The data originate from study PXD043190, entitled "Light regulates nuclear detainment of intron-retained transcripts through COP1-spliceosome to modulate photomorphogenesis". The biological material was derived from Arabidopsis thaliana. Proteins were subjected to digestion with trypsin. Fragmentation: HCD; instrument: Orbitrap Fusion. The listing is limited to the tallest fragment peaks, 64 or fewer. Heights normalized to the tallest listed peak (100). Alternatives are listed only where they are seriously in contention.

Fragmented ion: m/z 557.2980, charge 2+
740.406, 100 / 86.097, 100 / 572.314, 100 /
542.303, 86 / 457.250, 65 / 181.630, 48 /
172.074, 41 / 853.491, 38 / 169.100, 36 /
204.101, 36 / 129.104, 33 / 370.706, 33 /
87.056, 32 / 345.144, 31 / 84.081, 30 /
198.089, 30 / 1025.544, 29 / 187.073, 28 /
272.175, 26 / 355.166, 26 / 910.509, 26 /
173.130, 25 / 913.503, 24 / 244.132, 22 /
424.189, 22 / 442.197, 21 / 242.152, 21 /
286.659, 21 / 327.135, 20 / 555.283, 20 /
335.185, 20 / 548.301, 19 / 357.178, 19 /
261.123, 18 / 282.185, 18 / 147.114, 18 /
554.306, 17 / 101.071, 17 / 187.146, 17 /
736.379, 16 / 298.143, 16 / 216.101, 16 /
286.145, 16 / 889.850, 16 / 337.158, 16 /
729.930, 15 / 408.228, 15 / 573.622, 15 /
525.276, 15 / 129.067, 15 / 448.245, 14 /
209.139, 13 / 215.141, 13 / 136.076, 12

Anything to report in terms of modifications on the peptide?
No, none.

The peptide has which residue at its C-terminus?
Alanine, A.

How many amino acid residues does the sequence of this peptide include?
Residues: 11.

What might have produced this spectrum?
1) KDSIQPALGNA (0.99)

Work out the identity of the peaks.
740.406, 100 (b7) / 86.097, 100 (immonium L/I) / 572.314, 100 (b5) /
542.303, 86 (y6) / 457.250, 65 (?) / 181.630, 48 (?) /
172.074, 41 (int(GN)) / 853.491, 38 (b8) / 169.100, 36 (int(PA)) /
204.101, 36 (y2) / 129.104, 33 (?) / 370.706, 33 (b7 2+) /
87.056, 32 (immonium N) / 345.144, 31 (?) / 84.081, 30 (immonium K-NH3) /
198.089, 30 (?) / 1025.544, 29 (?) / 187.073, 28 (y2-NH3) /
272.175, 26 (?) / 355.166, 26 (?) / 910.509, 26 (b9) /
173.130, 25 (?) / 913.503, 24 (?) / 244.132, 22 (b2) /
424.189, 22 (?) / 442.197, 21 (?) / 242.152, 21 (int(IQ)) /
286.659, 21 (b5 2+) / 327.135, 20 (?) / 555.283, 20 (b5-NH3) /
335.185, 20 (b6 2+) / 548.301, 19 (prec-H2O 2+) / 357.178, 19 (y4-NH3) /
261.123, 18 (y3) / 282.185, 18 (int(PAL)) / 147.114, 18 (?) /
554.306, 17 (b5-H2O) / 101.071, 17 (immonium Q) / 187.146, 17 (?) /
736.379, 16 (?) / 298.143, 16 (?) / 216.101, 16 (?) /
286.145, 16 (?) / 889.850, 16 (?) / 337.158, 16 (?) /
729.930, 15 (?) / 408.228, 15 (?) / 573.622, 15 (?) /
525.276, 15 (y6-NH3) / 129.067, 15 (?) / 448.245, 14 (?) /
209.139, 13 (?) / 215.141, 13 (?) / 136.076, 12 (?)

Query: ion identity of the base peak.
Ion b7 is the peak at m/z 740.406: the first 7 residues (KDSIQPA), charge 1+.

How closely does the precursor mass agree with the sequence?
The calculated value is m/z 557.2986, and the resulting error is -1.0 ppm.